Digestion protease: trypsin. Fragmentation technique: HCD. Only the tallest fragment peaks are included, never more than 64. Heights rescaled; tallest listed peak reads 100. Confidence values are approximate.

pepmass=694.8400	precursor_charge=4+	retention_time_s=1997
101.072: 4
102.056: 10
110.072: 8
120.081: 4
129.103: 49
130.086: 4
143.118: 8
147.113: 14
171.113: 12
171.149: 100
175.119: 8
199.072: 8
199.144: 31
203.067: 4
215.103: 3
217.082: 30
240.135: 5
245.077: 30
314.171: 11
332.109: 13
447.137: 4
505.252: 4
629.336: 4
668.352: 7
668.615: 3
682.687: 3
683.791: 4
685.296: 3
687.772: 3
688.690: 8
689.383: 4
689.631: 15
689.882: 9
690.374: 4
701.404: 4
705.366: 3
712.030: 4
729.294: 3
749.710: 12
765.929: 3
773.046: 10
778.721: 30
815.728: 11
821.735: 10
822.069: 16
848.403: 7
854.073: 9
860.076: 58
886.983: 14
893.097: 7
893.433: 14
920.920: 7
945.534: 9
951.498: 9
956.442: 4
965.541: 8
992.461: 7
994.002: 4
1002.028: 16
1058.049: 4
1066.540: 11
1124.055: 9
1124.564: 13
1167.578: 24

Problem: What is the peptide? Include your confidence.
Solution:
#1 VVDESDETENQEEKAKENLNLSKK (0.99)

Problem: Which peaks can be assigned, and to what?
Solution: immonium Q at 101.072, immonium E at 102.056, y1-H2O at 129.103, y1-NH3 at 130.086, y1 at 147.113, a2 at 171.149, internal ES-H2O at 199.072, b2 at 199.144, internal SD at 203.067, internal VD at 215.103, internal ES at 217.082, internal DE at 245.077, b3 at 314.171, internal DES at 332.109, internal DESD at 447.137, y17^3+ at 668.352, y12^2+ at 701.404, y19^3+ at 749.710, y13^2+ at 765.929, y20^3+ at 778.721, y21^3+ at 821.735, y21^3+ 13C at 822.069, y22^3+ at 860.076, y15^2+ at 886.983, y23^3+ at 893.097, y23^3+ 13C at 893.433, y8 at 945.534, y16^2+ at 951.498, y17^2+ at 1002.028, y18^2+ at 1066.540, y19^2+ at 1124.055, y19^2+ 13C at 1124.564, y20^2+ at 1167.578

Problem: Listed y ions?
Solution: y1, y8, y12, y13, y15, y16, y17, y18, y19, y20, y21, y22 and y23.